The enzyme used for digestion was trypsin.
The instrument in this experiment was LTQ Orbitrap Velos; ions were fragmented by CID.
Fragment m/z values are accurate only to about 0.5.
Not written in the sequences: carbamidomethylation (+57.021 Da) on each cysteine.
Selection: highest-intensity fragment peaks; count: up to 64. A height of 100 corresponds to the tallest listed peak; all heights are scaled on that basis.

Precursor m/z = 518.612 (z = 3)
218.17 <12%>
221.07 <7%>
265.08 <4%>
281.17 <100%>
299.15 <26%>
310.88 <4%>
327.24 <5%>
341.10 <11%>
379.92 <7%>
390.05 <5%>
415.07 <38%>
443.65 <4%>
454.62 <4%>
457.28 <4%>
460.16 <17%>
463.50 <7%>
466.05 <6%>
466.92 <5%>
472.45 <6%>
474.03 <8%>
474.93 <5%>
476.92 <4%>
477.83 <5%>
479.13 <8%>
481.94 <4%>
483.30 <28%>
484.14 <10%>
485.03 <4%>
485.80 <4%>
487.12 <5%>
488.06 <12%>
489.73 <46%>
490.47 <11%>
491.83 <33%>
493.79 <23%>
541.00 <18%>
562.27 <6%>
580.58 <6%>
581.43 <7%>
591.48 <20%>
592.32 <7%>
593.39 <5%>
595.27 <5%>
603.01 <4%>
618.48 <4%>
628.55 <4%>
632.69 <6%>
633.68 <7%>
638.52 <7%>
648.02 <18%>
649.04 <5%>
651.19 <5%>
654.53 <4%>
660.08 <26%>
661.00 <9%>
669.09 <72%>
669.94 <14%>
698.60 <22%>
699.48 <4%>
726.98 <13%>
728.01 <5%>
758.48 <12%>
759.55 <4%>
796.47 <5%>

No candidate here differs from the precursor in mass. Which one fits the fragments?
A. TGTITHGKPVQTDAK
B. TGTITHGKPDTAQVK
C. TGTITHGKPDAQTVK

TGTITHGKPVQTDAK, choice A. In terms of matched b and y ions, the counts are 16 for A, 13 for B and 14 for C.

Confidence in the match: firm
Explained peaks: 218.17 [y2]; 474.03 [b5]; 541.00 [y10 2+]; 562.27 [y5]; 591.48 [y11 2+]; 648.02 [y12 2+]; 669.09 [b13 2+]; 698.60 [y13 2+]; 726.98 [y14 2+]; 758.48 [y7]; 759.55 [y7 M+1]; 796.47 [b8]